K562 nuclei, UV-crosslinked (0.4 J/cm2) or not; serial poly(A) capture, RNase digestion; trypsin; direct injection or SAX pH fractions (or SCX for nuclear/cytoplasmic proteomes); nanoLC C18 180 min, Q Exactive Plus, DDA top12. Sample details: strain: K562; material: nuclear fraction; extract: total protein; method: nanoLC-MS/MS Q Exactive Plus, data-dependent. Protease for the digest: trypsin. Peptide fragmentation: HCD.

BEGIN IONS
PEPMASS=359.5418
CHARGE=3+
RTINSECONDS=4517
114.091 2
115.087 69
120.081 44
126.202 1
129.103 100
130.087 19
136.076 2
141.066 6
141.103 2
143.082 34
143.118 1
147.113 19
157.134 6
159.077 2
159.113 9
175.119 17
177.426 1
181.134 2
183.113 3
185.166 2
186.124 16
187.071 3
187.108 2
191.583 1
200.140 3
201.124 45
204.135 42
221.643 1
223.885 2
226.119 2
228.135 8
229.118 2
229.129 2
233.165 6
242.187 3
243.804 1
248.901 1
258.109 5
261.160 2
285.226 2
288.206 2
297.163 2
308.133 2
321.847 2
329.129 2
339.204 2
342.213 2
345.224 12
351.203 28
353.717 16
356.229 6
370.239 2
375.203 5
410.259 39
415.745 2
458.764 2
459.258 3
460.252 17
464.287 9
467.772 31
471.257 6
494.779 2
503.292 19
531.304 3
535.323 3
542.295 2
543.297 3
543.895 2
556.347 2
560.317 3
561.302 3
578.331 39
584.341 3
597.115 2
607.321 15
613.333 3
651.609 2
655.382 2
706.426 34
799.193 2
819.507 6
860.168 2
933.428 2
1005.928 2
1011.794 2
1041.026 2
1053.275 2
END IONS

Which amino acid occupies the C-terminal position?
Lysine (K)

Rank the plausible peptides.
AADLKNLFGK (0.99)

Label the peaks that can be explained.
- a2, 115.087
- imm F, 120.081
- y1-H2O, 129.103
- y1-NH3, 130.087
- b2, 143.082
- y1, 147.113
- AD-CO internal, 159.077
- y2-H2O, 186.124
- AD internal, 187.071
- y2-NH3, 187.108
- NL-CO internal, 200.140
- DL-CO internal, 201.124
- y2, 204.135
- NL internal, 228.135
- DL internal, 229.118
- LF-CO internal, 233.165
- LK internal, 242.187
- b3, 258.109
- LF internal, 261.160
- y3, 351.203
- y6++, 353.717
- LKN internal, 356.229
- NLF internal, 375.203
- y7++, 410.259
- y8-H2O++, 458.764
- y8-NH3++, 459.258
- y4, 464.287
- y8++, 467.772
- DLKN internal, 471.257
- y9-NH3++, 494.779
- y9++, 503.292
- y5-NH3, 561.302
- y5, 578.331
- b6, 613.333
- y6, 706.426
- y7, 819.507

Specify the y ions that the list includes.
y1, y2, y3, y4, y5, y6, y7, y8 and y9.

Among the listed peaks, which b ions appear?
b2, b3 and b6.

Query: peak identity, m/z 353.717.
m/z 353.717 is due to y6++, that is, the last 6 residues (KNLFGK), charge 2+.

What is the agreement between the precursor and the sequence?
Using the theoretical m/z of 359.5415, one obtains an error of +0.9 ppm.